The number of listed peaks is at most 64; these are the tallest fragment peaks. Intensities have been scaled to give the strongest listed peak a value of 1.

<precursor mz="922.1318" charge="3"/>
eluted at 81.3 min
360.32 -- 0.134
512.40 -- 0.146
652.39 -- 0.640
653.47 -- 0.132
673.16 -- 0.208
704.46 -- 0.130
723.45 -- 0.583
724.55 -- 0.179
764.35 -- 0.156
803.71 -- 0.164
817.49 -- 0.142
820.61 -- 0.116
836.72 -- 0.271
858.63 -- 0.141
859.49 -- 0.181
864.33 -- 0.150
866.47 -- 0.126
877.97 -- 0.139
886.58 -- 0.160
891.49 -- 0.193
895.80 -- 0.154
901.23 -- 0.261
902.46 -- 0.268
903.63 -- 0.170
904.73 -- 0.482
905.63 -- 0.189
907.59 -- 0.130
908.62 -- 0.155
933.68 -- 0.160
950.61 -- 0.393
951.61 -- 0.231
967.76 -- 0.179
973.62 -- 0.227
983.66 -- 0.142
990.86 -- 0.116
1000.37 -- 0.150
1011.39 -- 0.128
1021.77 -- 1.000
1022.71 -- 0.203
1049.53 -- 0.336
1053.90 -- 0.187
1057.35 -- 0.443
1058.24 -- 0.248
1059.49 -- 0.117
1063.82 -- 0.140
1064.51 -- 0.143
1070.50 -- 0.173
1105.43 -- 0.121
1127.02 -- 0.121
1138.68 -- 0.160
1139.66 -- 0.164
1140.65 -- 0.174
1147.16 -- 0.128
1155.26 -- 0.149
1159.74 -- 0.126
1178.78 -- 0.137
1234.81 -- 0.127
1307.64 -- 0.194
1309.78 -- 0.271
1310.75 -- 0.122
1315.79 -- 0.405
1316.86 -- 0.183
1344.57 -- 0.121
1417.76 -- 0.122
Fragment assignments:
b19(2+)	1021.77
y5	652.39
y6	723.45
b20(2+)	1057.35
y8	950.61
y9	1049.53
b24(2+)	1309.78
b8	902.46
y8+i	951.61
b9	973.62
b13(2+)	673.16
y11	1307.64
y19(2+)	1053.90
y6+i	724.55
y18(2+)	967.76
b10-18	1070.50
b8+i	903.63
y14(2+)	803.71
b21(2+)	1138.68
b5	512.40
b16(2+)	858.63
y10	1178.78
y3	360.32
y5+i	653.47
b11	1159.74
y20(2+)	1127.02
b13	1344.57
Match: VAEVLFD[Carbamidomethyl]AADANAIEEVNLAYENVK
Assignment confidence: 0.75
Neutral mass: 2763.374 Da

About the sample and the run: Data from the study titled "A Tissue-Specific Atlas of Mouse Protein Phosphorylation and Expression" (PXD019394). Origin (species): Mus musculus. Sample details: run type: fraction series; material: brain; extract: whole proteome, in-gel tryptic digest; fraction: 1. Digest: trypsin. How were the spectra acquired? On LTQ Orbitrap, using CID. Fragment tolerance: 0.5 m/z.